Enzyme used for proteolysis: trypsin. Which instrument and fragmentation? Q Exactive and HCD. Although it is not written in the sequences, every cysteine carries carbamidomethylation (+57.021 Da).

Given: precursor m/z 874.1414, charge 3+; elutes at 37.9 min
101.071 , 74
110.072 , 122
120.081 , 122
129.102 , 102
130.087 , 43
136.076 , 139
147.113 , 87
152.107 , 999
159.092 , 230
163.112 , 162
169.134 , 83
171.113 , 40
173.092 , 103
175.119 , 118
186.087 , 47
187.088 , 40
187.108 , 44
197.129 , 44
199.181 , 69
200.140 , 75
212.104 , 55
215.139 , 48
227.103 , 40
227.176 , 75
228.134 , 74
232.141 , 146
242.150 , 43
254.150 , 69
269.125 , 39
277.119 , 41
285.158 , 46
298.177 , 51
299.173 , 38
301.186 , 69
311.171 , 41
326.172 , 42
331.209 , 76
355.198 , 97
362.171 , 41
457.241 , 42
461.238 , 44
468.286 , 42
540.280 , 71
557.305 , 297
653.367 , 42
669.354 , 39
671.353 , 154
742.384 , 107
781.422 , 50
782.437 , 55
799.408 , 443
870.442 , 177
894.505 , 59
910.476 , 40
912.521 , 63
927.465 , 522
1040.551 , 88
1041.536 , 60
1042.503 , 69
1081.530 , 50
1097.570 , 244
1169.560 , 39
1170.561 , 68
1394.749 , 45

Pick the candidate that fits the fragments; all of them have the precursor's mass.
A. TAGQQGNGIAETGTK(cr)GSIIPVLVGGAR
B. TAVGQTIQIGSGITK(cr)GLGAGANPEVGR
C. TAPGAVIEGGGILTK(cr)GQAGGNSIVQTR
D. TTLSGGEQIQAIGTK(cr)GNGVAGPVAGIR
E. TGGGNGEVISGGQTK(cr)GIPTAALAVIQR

TAVGQTIQIGSGITK(cr)GLGAGANPEVGR (B). The counts of b and y ions that match are 3 for A, 15 for B, 3 for C, 1 for D and 1 for E.

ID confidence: 0.99
Labelled peaks:
175.119  y1
232.141  y2
331.209  y3
557.305  y5
671.353  y6
742.384  y7
799.408  y8
870.442  y9
927.465  y10
1040.551  y11
1097.570  y12
1394.749  y14
173.092  b2
457.241  b5
912.521  b9
254.150  b3-H2O
311.171  b4-H2O
540.280  b6-H2O
653.367  b7-H2O
781.422  b8-H2O
894.505  b9-H2O
171.113  internal-AV
186.087  internal-GQ
197.129  internal-TI-H2O
212.104  internal-NP
215.139  internal-TI
227.103  internal-PE
228.134  internal-AVG
242.150  internal-IQ
285.158  internal-VGQ
298.177  internal-TK(cr)
299.173  internal-QIG
326.172  internal-PEV
355.198  internal-TK(cr)G
468.286  internal-GITK(cr)
101.071  imm. Q